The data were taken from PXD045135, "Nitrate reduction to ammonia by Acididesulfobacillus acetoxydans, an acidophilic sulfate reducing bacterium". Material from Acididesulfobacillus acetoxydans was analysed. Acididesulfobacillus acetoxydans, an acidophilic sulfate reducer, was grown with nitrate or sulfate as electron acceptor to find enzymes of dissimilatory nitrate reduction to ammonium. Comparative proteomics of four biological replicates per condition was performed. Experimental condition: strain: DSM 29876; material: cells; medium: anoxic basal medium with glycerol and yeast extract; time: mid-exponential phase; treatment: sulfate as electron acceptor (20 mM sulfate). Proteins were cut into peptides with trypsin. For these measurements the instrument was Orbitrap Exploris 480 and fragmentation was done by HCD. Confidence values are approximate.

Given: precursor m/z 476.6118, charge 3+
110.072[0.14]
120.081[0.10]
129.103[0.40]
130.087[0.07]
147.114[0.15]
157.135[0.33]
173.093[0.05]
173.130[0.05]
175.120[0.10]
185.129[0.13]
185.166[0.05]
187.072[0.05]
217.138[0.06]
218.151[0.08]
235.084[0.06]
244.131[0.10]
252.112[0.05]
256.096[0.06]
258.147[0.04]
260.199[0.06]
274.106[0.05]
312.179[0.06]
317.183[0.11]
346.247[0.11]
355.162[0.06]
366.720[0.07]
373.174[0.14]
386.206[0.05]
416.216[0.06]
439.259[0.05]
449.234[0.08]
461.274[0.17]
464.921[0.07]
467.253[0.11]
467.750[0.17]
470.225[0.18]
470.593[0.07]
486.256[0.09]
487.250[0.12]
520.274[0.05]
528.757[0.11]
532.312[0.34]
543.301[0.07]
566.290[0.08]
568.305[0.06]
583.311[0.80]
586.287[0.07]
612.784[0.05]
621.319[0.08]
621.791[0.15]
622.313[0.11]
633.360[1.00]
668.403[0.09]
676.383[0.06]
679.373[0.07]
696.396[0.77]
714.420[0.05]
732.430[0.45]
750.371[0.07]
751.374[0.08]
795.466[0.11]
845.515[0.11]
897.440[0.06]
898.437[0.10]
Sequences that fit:
- KEDPLLVTADKAK [0.99]
Modifications: none; Molecular formula: C63H110N16O21; Error: +7.3 ppm; Share of listed intensity explained: 65%; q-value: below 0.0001; Protein match: ATP-dependent Clp protease ATP-binding subunit ClpX (clpX, A0A8S0WKL2); Residues: 401-413; Precursor neutral mass: 1426.814 Da; Order taken from the database: K1-E2
Marked peaks:
110.072[0.14] = none
120.081[0.10] = none
129.103[0.40] = y1-H2O
130.087[0.07] = y1-NH3
147.114[0.15] = y1
157.135[0.33] = none
173.093[0.05] = internal TA
173.130[0.05] = none
175.120[0.10] = none
185.129[0.13] = none
185.166[0.05] = none
187.072[0.05] = internal AD
217.138[0.06] = none
218.151[0.08] = y2
235.084[0.06] = none
244.131[0.10] = internal DK
252.112[0.05] = none
256.096[0.06] = none
258.147[0.04] = b2
260.199[0.06] = none
274.106[0.05] = none
312.179[0.06] = none
317.183[0.11] = y6(2+)
346.247[0.11] = y3
355.162[0.06] = b3-H2O
366.720[0.07] = y7(2+)
373.174[0.14] = b3
386.206[0.05] = internal ADKA
416.216[0.06] = internal TADK
439.259[0.05] = internal DPLL
449.234[0.08] = none
461.274[0.17] = y4
464.921[0.07] = none
467.253[0.11] = none
467.750[0.17] = none
470.225[0.18] = b4
470.593[0.07] = none
486.256[0.09] = none
487.250[0.12] = none
520.274[0.05] = none
528.757[0.11] = none
532.312[0.34] = y5
543.301[0.07] = none
566.290[0.08] = b5-NH3
568.305[0.06] = none
583.311[0.80] = b5
586.287[0.07] = none
612.784[0.05] = none
621.319[0.08] = none
621.791[0.15] = none
622.313[0.11] = none
633.360[1.00] = y6
668.403[0.09] = a6
676.383[0.06] = none
679.373[0.07] = b6-NH3
696.396[0.77] = b6
714.420[0.05] = y7-H2O
732.430[0.45] = y7
750.371[0.07] = none
751.374[0.08] = none
795.466[0.11] = b7
845.515[0.11] = y8
897.440[0.06] = none
898.437[0.10] = none